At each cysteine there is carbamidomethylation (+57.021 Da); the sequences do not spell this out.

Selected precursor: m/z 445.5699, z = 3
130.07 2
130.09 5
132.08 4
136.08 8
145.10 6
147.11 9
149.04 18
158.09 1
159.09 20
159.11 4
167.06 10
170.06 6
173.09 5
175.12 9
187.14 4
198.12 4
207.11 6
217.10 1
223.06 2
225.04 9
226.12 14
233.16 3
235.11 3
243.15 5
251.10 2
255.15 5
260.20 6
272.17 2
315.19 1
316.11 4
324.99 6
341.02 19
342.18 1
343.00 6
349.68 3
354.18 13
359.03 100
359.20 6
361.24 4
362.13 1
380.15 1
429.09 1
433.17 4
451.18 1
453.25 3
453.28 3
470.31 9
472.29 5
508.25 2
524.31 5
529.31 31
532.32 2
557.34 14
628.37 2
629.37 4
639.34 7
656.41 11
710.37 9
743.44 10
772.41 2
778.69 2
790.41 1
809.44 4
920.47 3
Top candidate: ATPQQVADYTLK
Posterior probability: 99%
Formula: C59H95N15O20
Bond coverage: 8 of 11
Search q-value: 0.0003
Organism: Cajanus cajan
Neutral mass: 1333.688 Da
Labelled peaks: 147.11: y1 | 260.20: y2 | 361.24: y3 | 524.31: y4 | 639.34: y5 | 710.37: y6 | 809.44: y7 | 173.09: b2 | 130.09: y1-17 | 920.47: y8-17 | 508.25: b5-18 | 145.10: a2 | 136.08: imm(Y)
Likely interfering peptide: FSVSPVVR (2+, m/z 445.76): 175.12: y1 | 235.11: b2 | 470.31: y4 | 557.34: y5 | 656.41: y6 | 743.44: y7

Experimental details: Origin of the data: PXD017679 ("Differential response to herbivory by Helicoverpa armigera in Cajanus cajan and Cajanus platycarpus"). Sampled organism(s): Cajanus cajan. The sample: material: leaf. Protease: trypsin. Mass spectrometer used: Q Exactive HF.